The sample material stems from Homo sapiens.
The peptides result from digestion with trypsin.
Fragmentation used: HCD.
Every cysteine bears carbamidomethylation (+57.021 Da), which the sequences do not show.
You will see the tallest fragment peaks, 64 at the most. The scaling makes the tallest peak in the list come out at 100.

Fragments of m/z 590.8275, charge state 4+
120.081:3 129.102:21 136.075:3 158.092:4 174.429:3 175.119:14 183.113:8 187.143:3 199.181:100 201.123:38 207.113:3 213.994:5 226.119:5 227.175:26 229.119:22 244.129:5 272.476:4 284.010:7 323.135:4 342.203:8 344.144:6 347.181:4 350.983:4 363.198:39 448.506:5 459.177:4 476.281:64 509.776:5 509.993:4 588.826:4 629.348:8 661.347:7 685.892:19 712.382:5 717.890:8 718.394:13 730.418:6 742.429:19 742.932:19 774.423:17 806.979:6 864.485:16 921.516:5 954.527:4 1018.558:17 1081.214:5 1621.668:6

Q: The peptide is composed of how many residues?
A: A total of 21 residues.

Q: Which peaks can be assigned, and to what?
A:
ion	m/z
y1-17	158.092
y1	175.119
internal LS-18	183.113
a2	199.181
internal LS	201.123
b2	227.175
internal LD	229.119
internal DK	244.129
b3	342.203
internal DLD	344.144
y3	363.198
y4	476.281
y10^2	509.776
y12-64^2	629.348
y12^2	661.347
y13-64^2	685.892
y13^2	717.890
y13^2+i	718.394
y14-64^2	742.429
y14-64^2+i	742.932
y14^2	774.423
y8	864.485
y10	1018.558

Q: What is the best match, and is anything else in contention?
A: LLDLDDKLLM(ox)RPGSSTILSTR - 0.99

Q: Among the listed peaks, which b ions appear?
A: b2 and b3.

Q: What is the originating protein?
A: Primary cilium assembly protein FAM149B1 (FAM149B1, Q96BN6), residues 375 to 395.

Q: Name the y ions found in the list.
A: y1, y3, y4, y8, y10, y12, y13 and y14.